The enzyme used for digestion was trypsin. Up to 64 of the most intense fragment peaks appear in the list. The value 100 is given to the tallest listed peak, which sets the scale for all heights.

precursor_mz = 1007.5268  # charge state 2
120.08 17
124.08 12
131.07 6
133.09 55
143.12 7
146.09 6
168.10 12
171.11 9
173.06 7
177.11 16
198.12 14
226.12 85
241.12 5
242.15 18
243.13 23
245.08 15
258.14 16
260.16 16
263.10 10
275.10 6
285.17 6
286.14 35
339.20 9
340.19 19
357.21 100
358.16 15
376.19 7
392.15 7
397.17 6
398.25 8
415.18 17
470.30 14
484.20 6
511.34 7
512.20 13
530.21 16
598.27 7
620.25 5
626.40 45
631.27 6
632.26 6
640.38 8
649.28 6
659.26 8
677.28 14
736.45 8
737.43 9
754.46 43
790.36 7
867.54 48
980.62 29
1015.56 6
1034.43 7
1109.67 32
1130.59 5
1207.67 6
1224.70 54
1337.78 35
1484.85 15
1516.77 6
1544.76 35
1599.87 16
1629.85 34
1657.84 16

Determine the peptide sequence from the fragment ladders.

The neutral mass calculated from the precursor m/z 1007.5268 and charge 2+ is 2013.039 Da.

For the y series, read from the C-terminus and start from water plus a proton (19.018):
y2 260.16: +241.14 = maybe L/I + Q; order not shown
y3 357.21: +97.05 = P
y4 470.30: +113.09 = L/I
y5 626.40: +156.10 = R
y6 754.46: +128.06 = Q
y7 867.54: +113.08 = L/I
y8 980.62: +113.08 = L/I
y9 1109.67: +129.05 = E
y10 1224.70: +115.03 = D
y11 1337.78: +113.08 = L/I
y12 1484.85: +147.07 = F
y13 1599.87: +115.02 = D
Difference between MH+ and the last y ion: 414.18 = a gap, not read here

b series, N-terminal residue first, counted from a proton (1.007):
b2 173.06: +172.05 = maybe D + G; order not shown
b3 286.14: +113.08 = L/I
b4 415.18: +129.04 = E
b5 530.21: +115.03 = D
b6 677.28: +147.07 = F
b7 790.36: +113.08 = L/I
b9 1034.43: +244.07 = maybe D + E, or M(+15.99) + P; order not shown
b ion 1544.76: +510.33 = a gap, not read here
b ion 1657.84: +113.08 = L/I
The gap from the last b ion to the whole peptide (MH+, less water) is 338.20, which corresponds to a gap, not read here

Sequence with mass gaps: {172.05}LEDFLDELLQRLP{241.14}. Each L may be isoleucine.

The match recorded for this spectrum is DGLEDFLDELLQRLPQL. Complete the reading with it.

172.05 Da is DG, whose residues add up to 172.048.
241.14 Da is QL, whose residues add up to 241.143.
Peptide mass: 2013.042 Da (calculated).

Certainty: high, 99%
Interpreted peaks:
  260.16 y_2
  357.21 y_3
  470.30 y_4
  626.40 y_5
  754.46 y_6
  867.54 y_7
  980.62 y_8
  1109.67 y_9
  1224.70 y_10
  1337.78 y_11
  1484.85 y_12
  1599.87 y_13
  173.06 b_2
  286.14 b_3
  415.18 b_4
  530.21 b_5
  677.28 b_6
  790.36 b_7
  1034.43 b_9
  1544.76 b_13
  1657.84 b_14
  242.15 y_2-H2O
  243.13 y_2-NH3
  339.20 y_3-H2O
  340.19 y_3-NH3
  737.43 y_6-NH3
  1207.67 y_10-NH3
  397.17 b_4-H2O
  512.20 b_5-H2O
  659.26 b_6-H2O
  258.14 a_3
  649.28 a_6
  1629.85 a_14
  143.12 int. GL-CO
  171.11 int. GL
  198.12 int. PQ-CO
  226.12 int. PQ
  245.08 int. ED
  263.10 int. DF
  285.17 int. QR
  358.16 int. LED
  376.19 int. DFL
  392.15 int. EDF
  398.25 int. LQR
  511.34 int. LLQR
  120.08 imm(F)